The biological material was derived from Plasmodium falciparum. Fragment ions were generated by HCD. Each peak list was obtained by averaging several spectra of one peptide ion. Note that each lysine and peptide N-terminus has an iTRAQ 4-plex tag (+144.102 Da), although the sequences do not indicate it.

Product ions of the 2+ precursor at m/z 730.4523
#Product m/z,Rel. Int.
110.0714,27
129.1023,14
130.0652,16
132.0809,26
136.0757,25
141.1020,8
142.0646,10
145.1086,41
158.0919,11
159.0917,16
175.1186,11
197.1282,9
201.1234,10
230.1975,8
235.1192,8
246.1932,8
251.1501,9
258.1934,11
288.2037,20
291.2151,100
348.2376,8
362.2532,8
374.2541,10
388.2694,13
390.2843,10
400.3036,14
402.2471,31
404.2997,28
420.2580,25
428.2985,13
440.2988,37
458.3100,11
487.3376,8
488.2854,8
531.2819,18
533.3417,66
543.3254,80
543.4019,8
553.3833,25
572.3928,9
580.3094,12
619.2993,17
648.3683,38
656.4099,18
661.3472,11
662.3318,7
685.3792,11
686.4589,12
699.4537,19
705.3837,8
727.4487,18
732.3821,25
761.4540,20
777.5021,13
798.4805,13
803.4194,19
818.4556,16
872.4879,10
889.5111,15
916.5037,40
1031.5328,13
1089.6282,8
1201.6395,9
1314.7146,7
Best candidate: LLSLQIDLEK
P(correct): 0.99
PTMs: only the fixed ones | Formula: C61[13C]6H118N14[15N]2O19
Labelled peaks: 145.11 is tag ion | 230.20 is a1 | 258.19 is b1 | 291.22 is y1 | 402.25 is y2-H2O | 420.26 is y2 | 440.30 is b3-H2O | 458.31 is b3 | 533.34 is y3 | 553.38 is b4-H2O | 648.37 is y4 | 699.45 is b5 | 761.45 is y5 | 872.49 is y6-NH3 | 889.51 is y6 | 1089.63 is y8